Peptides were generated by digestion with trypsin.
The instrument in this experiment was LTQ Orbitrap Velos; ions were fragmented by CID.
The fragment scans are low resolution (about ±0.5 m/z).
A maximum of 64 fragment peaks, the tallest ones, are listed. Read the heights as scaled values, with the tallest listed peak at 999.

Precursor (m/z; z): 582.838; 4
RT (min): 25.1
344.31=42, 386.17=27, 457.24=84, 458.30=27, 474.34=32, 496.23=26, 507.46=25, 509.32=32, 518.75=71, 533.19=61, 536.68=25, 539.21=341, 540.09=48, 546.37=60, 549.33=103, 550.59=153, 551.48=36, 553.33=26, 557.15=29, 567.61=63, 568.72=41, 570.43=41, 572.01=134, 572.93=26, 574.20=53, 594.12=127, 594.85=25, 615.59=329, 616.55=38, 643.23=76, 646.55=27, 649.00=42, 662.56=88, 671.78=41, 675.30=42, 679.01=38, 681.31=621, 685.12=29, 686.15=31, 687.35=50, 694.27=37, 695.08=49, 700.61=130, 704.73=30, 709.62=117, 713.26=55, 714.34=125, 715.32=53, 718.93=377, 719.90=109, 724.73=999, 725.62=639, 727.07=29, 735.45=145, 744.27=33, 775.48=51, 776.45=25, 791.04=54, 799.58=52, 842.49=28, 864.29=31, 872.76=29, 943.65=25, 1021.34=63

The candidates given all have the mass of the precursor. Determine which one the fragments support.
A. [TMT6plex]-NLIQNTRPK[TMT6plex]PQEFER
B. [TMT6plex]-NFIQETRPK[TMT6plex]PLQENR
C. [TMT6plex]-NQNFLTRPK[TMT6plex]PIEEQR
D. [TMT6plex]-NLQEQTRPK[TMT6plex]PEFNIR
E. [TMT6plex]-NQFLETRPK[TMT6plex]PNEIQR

Choose D, [TMT6plex]-NLQEQTRPK[TMT6plex]PEFNIR. Looking at matched b and y ions, we get 6 for A, 7 for B, 4 for C, 20 for D and 7 for E.

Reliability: 0.99
Ion assignments: [(681.31, "b13^3+"), (718.93, "b14^3+"), (539.21, "y11^3+"), (615.59, "y8^2+"), (550.59, "b7^2+"), (594.12, "b11^3+"), (714.34, "b4"), (549.33, "y4"), (662.56, "y14^3+"), (457.24, "b2"), (715.32, "b4 isotope"), (775.48, "y6"), (344.31, "b1"), (842.49, "b5"), (458.30, "b2 isotope"), (776.45, "y6 isotope")]